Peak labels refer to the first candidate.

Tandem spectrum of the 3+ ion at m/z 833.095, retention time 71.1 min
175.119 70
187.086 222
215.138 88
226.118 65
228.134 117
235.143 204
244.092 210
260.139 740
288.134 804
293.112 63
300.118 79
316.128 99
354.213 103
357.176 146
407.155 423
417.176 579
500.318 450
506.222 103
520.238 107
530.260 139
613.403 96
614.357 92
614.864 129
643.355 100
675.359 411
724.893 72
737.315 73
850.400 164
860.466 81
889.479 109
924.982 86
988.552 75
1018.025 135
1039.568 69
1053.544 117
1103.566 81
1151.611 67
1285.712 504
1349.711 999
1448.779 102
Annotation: 500.318 is y4 | 613.403 is y5 | 889.479 is y7 | 988.552 is y8 | 1151.611 is y9 | 1349.711 is y11 | 675.359 is y11^2+ | 1448.779 is y12 | 724.893 is y12^2+ | 288.134 is b2 | 417.176 is b3 | 530.260 is b4 | 1285.712 is y11-CH4SO | 643.355 is y11-CH4SO^2+ | 260.139 is a2 | 226.118 is int(PQ) | 228.134 is int(LN) | 244.092 is int(NE) | 293.112 is int(EY) | 316.128 is int(WE) | 354.213 is int(PQK) | 357.176 is int(LNE) | 407.155 is int(NEY) | 506.222 is int(NEYV) | 520.238 is int(LNEY) | 737.315 is int(PTYVM[Oxidation]E)
Match: TWEILNEYVPTYVM[Oxidation]ELPQKK [very high]
Elemental formula: C116H177N25O34S
Calculated mass: 2496.2610 Da
Explained intensity: 81%

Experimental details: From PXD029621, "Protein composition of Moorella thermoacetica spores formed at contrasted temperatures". Sample species: Moorella thermoacetica ATCC 39073. The sample: strain: ATCC 39073; material: spores; treatment: sporulation at 55 °C; medium: meat liver agar; extract: total spore protein extract. The protease used was trypsin. Acquisition: HCD on Exactive Plus.